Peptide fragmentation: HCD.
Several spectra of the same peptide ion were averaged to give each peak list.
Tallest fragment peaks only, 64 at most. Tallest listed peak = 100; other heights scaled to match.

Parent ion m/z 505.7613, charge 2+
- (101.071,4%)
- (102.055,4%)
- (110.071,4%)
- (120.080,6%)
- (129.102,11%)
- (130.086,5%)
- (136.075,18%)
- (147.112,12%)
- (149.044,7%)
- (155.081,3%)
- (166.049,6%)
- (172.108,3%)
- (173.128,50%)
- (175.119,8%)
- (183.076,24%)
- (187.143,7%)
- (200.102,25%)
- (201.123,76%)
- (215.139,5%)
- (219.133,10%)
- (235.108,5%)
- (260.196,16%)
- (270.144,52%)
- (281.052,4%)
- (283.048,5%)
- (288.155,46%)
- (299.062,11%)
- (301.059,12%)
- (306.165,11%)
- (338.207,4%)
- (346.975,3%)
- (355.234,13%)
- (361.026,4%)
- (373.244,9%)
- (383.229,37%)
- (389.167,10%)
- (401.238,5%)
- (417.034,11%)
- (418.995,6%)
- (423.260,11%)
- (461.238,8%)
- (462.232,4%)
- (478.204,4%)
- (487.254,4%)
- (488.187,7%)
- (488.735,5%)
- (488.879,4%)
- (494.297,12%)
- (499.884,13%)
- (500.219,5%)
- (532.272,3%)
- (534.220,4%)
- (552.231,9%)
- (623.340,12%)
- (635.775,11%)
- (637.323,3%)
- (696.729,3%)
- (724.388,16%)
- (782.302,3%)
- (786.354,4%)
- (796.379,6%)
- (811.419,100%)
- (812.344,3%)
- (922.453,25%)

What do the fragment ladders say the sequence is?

Precursor neutral mass is 1009.508 Da (m/z 505.7613, charge state 2+).

Take water plus a proton (19.018) as the start and read the y series from the C-terminus:
y1 147.112: +128.094 = K
y2 260.196: +113.084 = L/I
y3 423.260: +163.064 = Y
y4 494.297: +71.037 = A
y5 623.340: +129.043 = E
y6 724.388: +101.048 = T
y7 811.419: +87.031 = S
Gap from the last y ion to MH+: 199.10 = possibly A + Q

Together the steps give [gap 199.10]STEAYLK, with each open stretch written as its mass. Each L may be isoleucine.

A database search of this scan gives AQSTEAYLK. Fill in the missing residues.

AQ weighs 199.096, for the gap of 199.10.
Total: 1009.508 Da calculated, 1009.508 Da from the precursor.

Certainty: 99%
Matched peaks:
- 101.07: Imm-Q
- 102.06: Imm-E
- 129.10: y1-H2O
- 130.09: y1-NH3
- 136.08: Imm-Y
- 147.11: y1
- 172.11: a2
- 183.08: b2-NH3
- 200.10: b2
- 260.20: y2
- 389.17: STEA internal
- 423.26: y3
- 461.24: y8-H2O²⁺
- 494.30: y4
- 623.34: y5
- 724.39: y6
- 811.42: y7
- 922.45: y8-NH3